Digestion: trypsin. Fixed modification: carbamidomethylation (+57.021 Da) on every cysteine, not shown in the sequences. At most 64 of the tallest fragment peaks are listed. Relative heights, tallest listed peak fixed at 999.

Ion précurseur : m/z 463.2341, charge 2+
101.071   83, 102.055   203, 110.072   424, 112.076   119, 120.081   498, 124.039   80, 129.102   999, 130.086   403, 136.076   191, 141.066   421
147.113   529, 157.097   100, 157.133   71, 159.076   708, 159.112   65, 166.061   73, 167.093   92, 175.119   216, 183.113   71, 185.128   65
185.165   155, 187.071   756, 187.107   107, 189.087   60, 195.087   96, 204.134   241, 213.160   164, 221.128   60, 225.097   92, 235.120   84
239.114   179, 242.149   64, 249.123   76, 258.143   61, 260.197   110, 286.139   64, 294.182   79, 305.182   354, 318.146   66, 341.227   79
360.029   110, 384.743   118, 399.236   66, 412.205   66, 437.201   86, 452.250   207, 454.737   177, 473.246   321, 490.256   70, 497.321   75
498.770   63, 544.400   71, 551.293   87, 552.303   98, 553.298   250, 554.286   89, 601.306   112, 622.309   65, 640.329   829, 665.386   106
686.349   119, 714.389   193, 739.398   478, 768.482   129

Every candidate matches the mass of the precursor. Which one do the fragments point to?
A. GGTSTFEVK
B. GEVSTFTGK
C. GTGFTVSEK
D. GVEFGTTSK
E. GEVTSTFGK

B fits best. Series b and y, matched ions: 1 for A, 9 for B, 2 for C, 4 for D and 7 for E.

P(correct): 99%
Annotation: 102.055 imm E, 120.081 imm F, 129.102 y1-H2O, 130.086 y1-NH3, 147.113 y1, 159.076 a2, 187.071 b2, 187.107 y2-NH3, 189.087 int. ST, 204.134 y2, 221.128 int. TF-CO, 249.123 int. TF, 258.143 a3, 286.139 b3, 305.182 y3, 437.201 int. STFT, 452.250 y4, 553.298 y5, 640.329 y6, 739.398 y7